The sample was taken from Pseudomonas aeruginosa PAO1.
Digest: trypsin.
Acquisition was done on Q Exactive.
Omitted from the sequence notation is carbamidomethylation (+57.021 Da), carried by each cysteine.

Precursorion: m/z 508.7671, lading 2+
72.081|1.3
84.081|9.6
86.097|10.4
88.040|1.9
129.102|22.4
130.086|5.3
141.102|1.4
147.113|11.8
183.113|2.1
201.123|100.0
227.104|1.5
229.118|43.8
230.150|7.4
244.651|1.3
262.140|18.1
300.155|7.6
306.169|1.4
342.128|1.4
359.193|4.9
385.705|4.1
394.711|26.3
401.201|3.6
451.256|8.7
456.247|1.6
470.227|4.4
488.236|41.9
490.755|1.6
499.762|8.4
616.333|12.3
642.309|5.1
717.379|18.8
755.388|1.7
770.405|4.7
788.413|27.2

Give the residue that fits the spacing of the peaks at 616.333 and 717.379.
The residue matching the gap of 101.046 is threonine (T), residue mass 101.048.

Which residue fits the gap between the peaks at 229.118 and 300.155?
It works out to 71.037, which fits alanine (A) (residue mass 71.037).

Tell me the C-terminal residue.
K, that is, lysine.

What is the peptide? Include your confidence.
DLATKPEDK, probability 99%

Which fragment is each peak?
84.08 -> imm K-17, 86.10 -> imm L/I, 88.04 -> a1, 129.10 -> y1-18, 130.09 -> y1-17, 147.11 -> y1, 201.12 -> a2, 227.10 -> internal PE, 229.12 -> b2, 230.15 -> internal TK, 262.14 -> y2, 300.16 -> b3, 342.13 -> internal PED, 359.19 -> y6^2, 385.71 -> y7-18^2, 394.71 -> y7^2, 401.20 -> b4, 451.26 -> y8^2, 456.25 -> internal TKPE, 470.23 -> y4-18, 488.24 -> y4, 499.76 -> precursor-18^2, 616.33 -> y5, 717.38 -> y6, 755.39 -> b7, 770.41 -> y7-18, 788.41 -> y7